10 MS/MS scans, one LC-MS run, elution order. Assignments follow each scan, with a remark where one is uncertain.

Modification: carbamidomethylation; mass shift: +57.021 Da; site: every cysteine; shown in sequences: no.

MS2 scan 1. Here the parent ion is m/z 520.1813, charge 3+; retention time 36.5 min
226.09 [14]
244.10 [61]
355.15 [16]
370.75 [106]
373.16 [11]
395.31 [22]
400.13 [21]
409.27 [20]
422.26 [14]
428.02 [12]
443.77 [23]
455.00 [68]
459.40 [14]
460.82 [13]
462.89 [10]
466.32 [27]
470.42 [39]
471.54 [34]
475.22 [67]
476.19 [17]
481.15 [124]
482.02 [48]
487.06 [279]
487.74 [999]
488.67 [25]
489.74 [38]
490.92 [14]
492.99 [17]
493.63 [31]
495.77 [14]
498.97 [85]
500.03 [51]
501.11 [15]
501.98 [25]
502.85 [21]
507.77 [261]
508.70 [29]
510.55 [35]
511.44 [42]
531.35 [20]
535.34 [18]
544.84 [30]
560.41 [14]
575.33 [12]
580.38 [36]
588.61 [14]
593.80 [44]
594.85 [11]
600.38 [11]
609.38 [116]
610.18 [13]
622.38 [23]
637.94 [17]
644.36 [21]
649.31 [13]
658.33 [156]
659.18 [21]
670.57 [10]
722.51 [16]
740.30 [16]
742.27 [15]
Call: M[Oxidation]HDS[Phospho]HLS[Phospho]SDEPK
Reliability: good
Alternatives: M[Oxidation]HDS[Phospho]HLSS[Phospho]DEPK (speculative)
Too few site-determining ions to place the modification firmly.
Molecular formula: C56H89N17O29P2S
Bonds covered: 3 of 11
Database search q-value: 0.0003
From protein: Excitatory amino acid transporter 2 (Slc1a2, P43006)
Neutral mass: 1557.522 Da
Assignments under the best match: y2 = 244.10; b7-H3PO4²⁺ = 443.77; b8-H3PO4²⁺ = 487.06; prec-H3PO4³⁺ = 487.74; y9-H3PO4²⁺ = 531.35; b9-H3PO4²⁺ = 544.84; y9²⁺ = 580.38; b9²⁺ = 593.80; b10-H3PO4²⁺ = 609.38; b10²⁺ = 658.33

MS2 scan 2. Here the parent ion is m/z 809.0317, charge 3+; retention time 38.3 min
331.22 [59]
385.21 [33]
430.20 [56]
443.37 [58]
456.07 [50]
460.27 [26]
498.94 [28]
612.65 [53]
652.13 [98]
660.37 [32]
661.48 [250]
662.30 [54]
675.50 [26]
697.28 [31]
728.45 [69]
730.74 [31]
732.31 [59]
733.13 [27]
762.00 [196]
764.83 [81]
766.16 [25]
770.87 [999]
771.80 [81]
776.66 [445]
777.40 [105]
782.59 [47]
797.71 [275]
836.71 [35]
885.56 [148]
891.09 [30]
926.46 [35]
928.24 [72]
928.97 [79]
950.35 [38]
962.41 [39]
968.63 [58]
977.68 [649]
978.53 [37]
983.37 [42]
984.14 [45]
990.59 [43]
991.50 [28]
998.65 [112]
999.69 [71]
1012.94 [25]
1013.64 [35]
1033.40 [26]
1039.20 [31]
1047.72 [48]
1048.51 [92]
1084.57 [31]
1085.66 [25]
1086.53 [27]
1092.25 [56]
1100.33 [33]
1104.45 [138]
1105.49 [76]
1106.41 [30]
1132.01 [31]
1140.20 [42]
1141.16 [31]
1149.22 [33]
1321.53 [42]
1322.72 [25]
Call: KEGDGSATTDAAPATS[Phospho]PKAEEPSK
Reliability: good
Alternatives: KEGDGSATTDAAPAT[Phospho]SPKAEEPSK (speculative)
Too few site-determining ions to place the modification firmly.
Molecular formula: C96H158N27O44P
Bonds covered: 12 of 23
From protein: Neuromodulin (Gap43, P06837)
Neutral mass: 2424.073 Da
Assignments under the best match: y3 = 331.22; b4 = 430.20; y4 = 460.27; y6 = 660.37; y12²⁺ = 661.48; y14²⁺ = 732.31; b16-H2O²⁺ = 762.00; b16²⁺ = 770.87; prec-H3PO4³⁺ = 776.66; y8 = 885.56; y17²⁺ = 891.09; y18²⁺ = 926.46; b10 = 962.41; y20²⁺ = 998.65; b11 = 1033.40; y22²⁺ = 1084.57; b12-H2O = 1086.53; b12 = 1104.45; b12 iso1 = 1105.49; y23²⁺ = 1149.22; y12 = 1321.53; y12 iso1 = 1322.72

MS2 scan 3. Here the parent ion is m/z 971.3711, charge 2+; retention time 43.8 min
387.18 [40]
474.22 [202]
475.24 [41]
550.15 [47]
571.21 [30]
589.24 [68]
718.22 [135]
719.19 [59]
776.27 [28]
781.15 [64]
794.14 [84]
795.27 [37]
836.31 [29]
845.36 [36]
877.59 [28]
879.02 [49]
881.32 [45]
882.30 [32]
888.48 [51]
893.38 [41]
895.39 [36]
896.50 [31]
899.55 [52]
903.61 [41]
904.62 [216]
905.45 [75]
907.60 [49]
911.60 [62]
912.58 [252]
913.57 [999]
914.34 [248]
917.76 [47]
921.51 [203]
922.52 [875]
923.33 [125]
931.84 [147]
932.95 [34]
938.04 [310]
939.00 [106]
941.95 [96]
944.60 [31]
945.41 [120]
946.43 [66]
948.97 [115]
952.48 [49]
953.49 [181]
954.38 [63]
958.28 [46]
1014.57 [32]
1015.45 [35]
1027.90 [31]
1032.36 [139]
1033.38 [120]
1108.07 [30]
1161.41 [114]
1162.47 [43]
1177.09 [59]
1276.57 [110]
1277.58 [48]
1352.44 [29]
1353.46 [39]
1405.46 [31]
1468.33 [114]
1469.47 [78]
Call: GPS[Phospho]SQEDESGGLEDSPDR
Reliability: tentative
Alternatives: GPSS[Phospho]QEDESGGLEDSPDR (tentative)
Too few site-determining ions to place the modification firmly.
From protein: Band 4.1-like protein 1 (Epb41l1, Q9Z2H5)
Neutral mass: 1940.728 Da
Assignments under the best match: y3 = 387.18; y4 = 474.22; y4 iso1 = 475.24; y5-H2O = 571.21; y5 = 589.24; y6 = 718.22; y6 iso1 = 719.19; b7 = 781.15; y16-H3PO4²⁺ = 845.36; y8 = 888.48; prec-H3PO4²⁺ = 922.52; y9 = 945.41; y9 iso1 = 946.43; y10-NH3 = 1015.45; y10 = 1032.36; y11 = 1161.41; y11 iso1 = 1162.47; y12 = 1276.57; y12 iso1 = 1277.58; b13 = 1353.46; y13 = 1405.46; b14 = 1468.33; b14 iso1 = 1469.47

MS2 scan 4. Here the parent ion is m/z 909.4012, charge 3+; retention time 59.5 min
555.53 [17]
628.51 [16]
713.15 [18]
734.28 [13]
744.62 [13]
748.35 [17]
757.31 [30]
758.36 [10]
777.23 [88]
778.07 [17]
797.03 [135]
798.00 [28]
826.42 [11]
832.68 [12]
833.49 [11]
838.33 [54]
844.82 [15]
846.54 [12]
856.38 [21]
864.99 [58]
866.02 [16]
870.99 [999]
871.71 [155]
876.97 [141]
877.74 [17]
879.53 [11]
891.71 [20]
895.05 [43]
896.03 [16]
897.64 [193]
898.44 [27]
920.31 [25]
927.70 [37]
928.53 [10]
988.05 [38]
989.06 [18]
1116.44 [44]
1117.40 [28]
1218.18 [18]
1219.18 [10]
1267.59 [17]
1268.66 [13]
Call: ETS[Phospho]PTRGEPVPAWEGKS[Phospho]PEQEVR
Reliability: fair
Alternatives: ET[Phospho]SPTRGEPVPAWEGKS[Phospho]PEQEVR (speculative)
Too few site-determining ions to place the modification firmly.
From protein: Microtubule-associated protein 1A (Map1a, Q9QYR6)
Neutral mass: 2725.182 Da
Assignments under the best match: y6 = 757.31; y6 iso1 = 758.36; y20³⁺ = 777.23; y13²⁺ = 797.03; prec-H3PO4³⁺ = 876.97; y15²⁺ = 895.05; b8-H2O = 920.31; y17²⁺ = 988.05

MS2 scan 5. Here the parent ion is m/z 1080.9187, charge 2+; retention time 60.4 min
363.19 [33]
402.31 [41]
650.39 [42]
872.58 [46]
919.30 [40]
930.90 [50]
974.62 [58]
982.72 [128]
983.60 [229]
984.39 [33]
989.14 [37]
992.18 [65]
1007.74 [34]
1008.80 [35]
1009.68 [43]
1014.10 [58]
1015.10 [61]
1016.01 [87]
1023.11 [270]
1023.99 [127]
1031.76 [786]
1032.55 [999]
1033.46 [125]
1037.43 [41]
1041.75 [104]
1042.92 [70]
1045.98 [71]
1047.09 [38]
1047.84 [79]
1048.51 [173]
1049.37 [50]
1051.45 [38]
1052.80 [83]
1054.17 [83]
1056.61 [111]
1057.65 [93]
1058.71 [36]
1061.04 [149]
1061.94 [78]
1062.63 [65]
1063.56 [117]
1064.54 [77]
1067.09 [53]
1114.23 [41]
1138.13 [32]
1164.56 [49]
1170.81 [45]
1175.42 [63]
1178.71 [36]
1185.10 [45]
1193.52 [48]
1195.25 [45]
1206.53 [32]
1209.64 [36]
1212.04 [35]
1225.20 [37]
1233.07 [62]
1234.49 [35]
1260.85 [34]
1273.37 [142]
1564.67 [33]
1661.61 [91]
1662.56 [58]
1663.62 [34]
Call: GFKS[Phospho]PPCEDFS[Phospho]VTGESEK
Reliability: tentative
Alternatives: GFKS[Phospho]PPCEDFSVT[Phospho]GESEK (speculative); GFKS[Phospho]PPCEDFSVTGES[Phospho]EK (speculative)
Too few site-determining ions to place the modification firmly.
From protein: Microtubule-associated protein 1A (Map1a, Q9QYR6)
Neutral mass: 2159.823 Da
Assignments under the best match: y3 = 363.19; b4-H3PO4 = 402.31; y6 = 650.39; b8 = 983.60; prec-H3PO4²⁺ = 1031.76; y17²⁺ = 1052.80; y9 = 1063.56; y9 iso1 = 1064.54; y10 = 1178.71; y11-H3PO4 = 1209.64; y13 = 1564.67; y14 = 1661.61; y14 iso1 = 1662.56

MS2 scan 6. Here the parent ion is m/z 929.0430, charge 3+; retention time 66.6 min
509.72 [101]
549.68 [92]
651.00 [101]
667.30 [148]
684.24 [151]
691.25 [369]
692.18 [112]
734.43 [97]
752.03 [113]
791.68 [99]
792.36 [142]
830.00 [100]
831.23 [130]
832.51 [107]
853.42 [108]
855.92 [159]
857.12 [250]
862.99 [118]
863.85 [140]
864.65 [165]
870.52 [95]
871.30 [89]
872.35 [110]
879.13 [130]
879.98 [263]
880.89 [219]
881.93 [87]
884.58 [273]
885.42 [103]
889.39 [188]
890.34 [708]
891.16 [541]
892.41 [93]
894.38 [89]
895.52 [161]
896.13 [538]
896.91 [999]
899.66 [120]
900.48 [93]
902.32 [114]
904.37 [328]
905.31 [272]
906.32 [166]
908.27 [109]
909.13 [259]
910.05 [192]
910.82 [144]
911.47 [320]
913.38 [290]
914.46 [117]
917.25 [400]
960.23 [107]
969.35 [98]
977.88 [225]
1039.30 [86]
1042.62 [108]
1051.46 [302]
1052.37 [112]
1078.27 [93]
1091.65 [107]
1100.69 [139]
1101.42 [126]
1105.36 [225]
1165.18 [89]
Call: QSQIQVFEDGADT[Phospho]TS[Phospho]PETPDSSASK
Reliability: speculative
Alternatives: QSQIQVFEDGADTTS[Phospho]PET[Phospho]PDSSASK (speculative); QSQIQVFEDGADTT[Phospho]S[Phospho]PETPDSSASK (speculative); QSQIQVFEDGADTT[Phospho]SPET[Phospho]PDSSASK (speculative)
Too few site-determining ions to place the modification firmly.
Neutral mass: 2784.107 Da
Assignments under the best match: b6-NH3 = 667.30; b6 = 684.24; y7 = 691.25; y7 iso1 = 692.18; y13²⁺ = 734.43; b14-H3PO4²⁺ = 752.03; y8 = 792.36; y16²⁺ = 855.92; prec-H3PO4³⁺ = 896.13; y9-NH3 or y17-H2O²⁺ = 904.37; y17²⁺ = 913.38; y18²⁺ = 977.88; y19²⁺ = 1051.46; y21²⁺ = 1165.18

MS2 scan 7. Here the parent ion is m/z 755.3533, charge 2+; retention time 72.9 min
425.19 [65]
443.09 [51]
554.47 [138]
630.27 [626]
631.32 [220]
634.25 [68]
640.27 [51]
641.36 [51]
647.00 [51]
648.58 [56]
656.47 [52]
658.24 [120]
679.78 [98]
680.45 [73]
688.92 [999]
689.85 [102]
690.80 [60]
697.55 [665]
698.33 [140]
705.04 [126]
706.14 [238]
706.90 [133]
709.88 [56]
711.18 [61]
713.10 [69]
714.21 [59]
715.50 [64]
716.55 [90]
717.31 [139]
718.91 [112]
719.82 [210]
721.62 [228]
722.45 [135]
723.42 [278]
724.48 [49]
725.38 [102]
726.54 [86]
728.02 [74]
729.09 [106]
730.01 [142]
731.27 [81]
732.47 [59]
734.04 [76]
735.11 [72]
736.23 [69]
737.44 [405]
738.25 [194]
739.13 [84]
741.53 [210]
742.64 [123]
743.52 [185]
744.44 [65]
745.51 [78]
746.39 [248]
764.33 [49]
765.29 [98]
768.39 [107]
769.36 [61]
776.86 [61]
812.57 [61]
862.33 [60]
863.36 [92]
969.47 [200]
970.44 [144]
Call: QGTSS[Phospho]PELPTWVK
Reliability: tentative
Alternatives: QGTS[Phospho]SPELPTWVK (speculative); QGT[Phospho]SSPELPTWVK (speculative)
Too few site-determining ions to place the modification firmly.
From protein: Paralemmin-3 (Palm3, A2TJV2)
Neutral mass: 1508.692 Da
Assignments under the best match: b5-H3PO4 = 443.09; y5 = 630.27; y5 iso1 = 631.32; y6-H2O = 725.38; y6 = 743.52; y6 iso1 = 744.44; prec-H2O²⁺ = 746.39; b8-H2O = 862.33; b8-NH3 = 863.36; y8 = 969.47; y8 iso1 = 970.44

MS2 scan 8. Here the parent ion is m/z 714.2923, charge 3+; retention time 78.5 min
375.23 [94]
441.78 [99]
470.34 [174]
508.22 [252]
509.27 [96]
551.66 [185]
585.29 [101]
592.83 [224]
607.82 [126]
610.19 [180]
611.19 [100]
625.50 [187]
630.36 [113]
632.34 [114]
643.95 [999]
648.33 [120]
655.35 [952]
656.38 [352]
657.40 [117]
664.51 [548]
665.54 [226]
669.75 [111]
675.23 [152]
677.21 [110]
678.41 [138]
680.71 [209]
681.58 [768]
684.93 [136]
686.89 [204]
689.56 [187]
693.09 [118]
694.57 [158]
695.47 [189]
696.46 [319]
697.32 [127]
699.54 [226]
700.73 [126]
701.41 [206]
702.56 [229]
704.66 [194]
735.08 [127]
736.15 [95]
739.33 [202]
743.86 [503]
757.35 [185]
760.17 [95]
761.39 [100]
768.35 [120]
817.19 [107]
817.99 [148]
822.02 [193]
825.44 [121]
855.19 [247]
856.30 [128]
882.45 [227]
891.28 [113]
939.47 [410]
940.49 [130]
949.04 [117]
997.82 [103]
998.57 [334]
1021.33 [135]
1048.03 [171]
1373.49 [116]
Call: GASS[Phospho]PDMEPSYGGGLFDM[Oxidation]VK
Reliability: fair
Alternatives: GAS[Phospho]SPDMEPSYGGGLFDM[Oxidation]VK (speculative)
Too few site-determining ions to place the modification firmly.
From protein: Auxilin (Dnajc6, Q80TZ3)
Neutral mass: 2139.855 Da
Assignments under the best match: y3-H2O = 375.23; y8²⁺ = 441.78; y9²⁺ = 470.34; y4 = 508.22; y4 iso1 = 509.27; b11-H2O²⁺ = 592.83; b12²⁺ = 630.36; y12²⁺ = 643.95; y5 = 655.35; y5 iso1 = 656.38; b14-H2O²⁺ = 678.41; prec-H3PO4³⁺ = 681.58; b15²⁺ = 743.86; b8-H3PO4 = 757.35; y6 or b16-H3PO4²⁺ = 768.35; y7 = 825.44; b8 = 855.19; b8 iso1 = 856.30; y8 = 882.45; y9 = 939.47; y9 iso1 = 940.49; b19-H3PO4²⁺ = 949.04; b19²⁺ or y18-H2O²⁺ = 997.82; b10-H2O = 1021.33; b14 = 1373.49

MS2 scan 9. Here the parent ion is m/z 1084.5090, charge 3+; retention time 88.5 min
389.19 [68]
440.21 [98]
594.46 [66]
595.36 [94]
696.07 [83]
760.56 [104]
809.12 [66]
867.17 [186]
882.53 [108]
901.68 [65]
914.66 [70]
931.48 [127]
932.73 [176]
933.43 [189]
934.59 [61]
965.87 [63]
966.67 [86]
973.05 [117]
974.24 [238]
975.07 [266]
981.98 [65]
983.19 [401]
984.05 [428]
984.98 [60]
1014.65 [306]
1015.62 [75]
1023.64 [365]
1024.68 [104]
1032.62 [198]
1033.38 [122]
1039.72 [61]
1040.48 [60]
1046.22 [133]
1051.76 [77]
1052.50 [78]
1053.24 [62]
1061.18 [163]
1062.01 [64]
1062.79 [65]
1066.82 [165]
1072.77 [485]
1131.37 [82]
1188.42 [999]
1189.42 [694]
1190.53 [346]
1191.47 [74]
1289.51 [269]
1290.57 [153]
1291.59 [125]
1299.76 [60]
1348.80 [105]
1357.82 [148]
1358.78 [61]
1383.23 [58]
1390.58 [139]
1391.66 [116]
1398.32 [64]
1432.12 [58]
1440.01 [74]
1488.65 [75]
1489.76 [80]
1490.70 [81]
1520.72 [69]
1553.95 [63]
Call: KLES[Phospho]PPPSTNPFLEDETTPEMEELALEK
Reliability: fair
Alternatives: KLESPPPS[Phospho]TNPFLEDETTPEMEELALEK (speculative)
Too few site-determining ions to place the modification firmly.
From protein: Vacuolar protein sorting-associated protein 53 homolog (Vps53, Q8CCB4)
Neutral mass: 3250.505 Da
Assignments under the best match: y3 = 389.19; b4-H3PO4 = 440.21; b13-H3PO4²⁺ or y12²⁺ = 696.07; b14-H3PO4²⁺ or y13²⁺ = 760.56; b15²⁺ = 867.17; y15²⁺ or b16-H3PO4²⁺ = 882.53; b16²⁺ = 931.48; b17-H3PO4²⁺ = 933.43; b17-H2O²⁺ = 973.05; b17²⁺ = 981.98; b18-H3PO4²⁺ = 983.19; b18-H2O²⁺ = 1023.64; b18²⁺ = 1032.62; y18²⁺ = 1061.18; b10 = 1131.37; y10 = 1188.42; y10 iso1 = 1189.42; y11 = 1289.51; y11 iso1 = 1290.57; y24-H2O²⁺ = 1348.80; y24²⁺ = 1357.82; b25-H3PO4²⁺ = 1383.23; y12 = 1390.58; y12 iso1 = 1391.66; b26-H3PO4²⁺ = 1440.01

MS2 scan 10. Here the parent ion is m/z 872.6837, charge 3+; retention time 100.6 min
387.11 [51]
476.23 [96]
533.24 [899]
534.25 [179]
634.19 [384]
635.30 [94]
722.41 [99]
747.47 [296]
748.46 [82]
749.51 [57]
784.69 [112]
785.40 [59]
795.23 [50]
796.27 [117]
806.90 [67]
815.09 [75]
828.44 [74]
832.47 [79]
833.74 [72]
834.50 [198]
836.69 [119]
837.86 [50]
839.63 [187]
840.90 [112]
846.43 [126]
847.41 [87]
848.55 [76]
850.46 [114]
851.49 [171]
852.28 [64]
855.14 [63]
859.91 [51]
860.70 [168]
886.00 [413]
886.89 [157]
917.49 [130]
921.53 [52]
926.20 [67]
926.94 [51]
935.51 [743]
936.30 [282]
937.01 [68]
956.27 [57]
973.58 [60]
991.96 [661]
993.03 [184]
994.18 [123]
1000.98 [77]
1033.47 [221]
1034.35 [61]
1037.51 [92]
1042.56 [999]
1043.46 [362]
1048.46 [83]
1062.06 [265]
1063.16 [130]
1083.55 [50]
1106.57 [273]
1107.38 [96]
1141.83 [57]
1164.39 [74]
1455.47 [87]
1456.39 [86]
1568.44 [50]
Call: YVEDTDGS[Phospho]S[Phospho]PEDLMAVLTGAEEK
Reliability: tentative
Alternatives: YVEDT[Phospho]DGSS[Phospho]PEDLMAVLTGAEEK (speculative); YVEDT[Phospho]DGS[Phospho]SPEDLMAVLTGAEEK (speculative); Y[Phospho]VEDTDGS[Phospho]SPEDLMAVLTGAEEK (speculative)
Too few site-determining ions to place the modification firmly.
From protein: Reticulon-3 (Rtn3, Q9ES97)
Neutral mass: 2615.029 Da
Assignments under the best match: y3-H2O = 387.11; y4 = 476.23; y5 = 533.24; y5 iso1 = 534.25; y6 = 634.19; y6 iso1 = 635.30; y7 = 747.47; y7 iso1 = 748.46; b13²⁺ = 784.69; y8-H2O = 828.44; b15-H3PO4²⁺ = 836.69; y8 = 846.43; y8 iso1 = 847.41; b14²⁺ = 850.46; b15²⁺ = 886.00; y9 = 917.49; b16²⁺ = 935.51; b17²⁺ = 991.96; b18-H2O²⁺ = 1033.47; b18²⁺ = 1042.56; y10 = 1048.46; b19-H2O²⁺ = 1062.06; b20²⁺ = 1106.57; b12 = 1455.47; b12 iso1 = 1456.39; b13 = 1568.44

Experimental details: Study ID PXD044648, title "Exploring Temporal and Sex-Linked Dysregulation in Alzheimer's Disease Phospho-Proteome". organism=Mus musculus. The sample: material: hippocampus; time: 9 months of age; extract: TiO2-enriched phosphopeptides. Proteins were subjected to digestion with trypsin. Instrument: LTQ Orbitrap Elite (fragmentation by CID). Fragment tolerance: 0.5 m/z.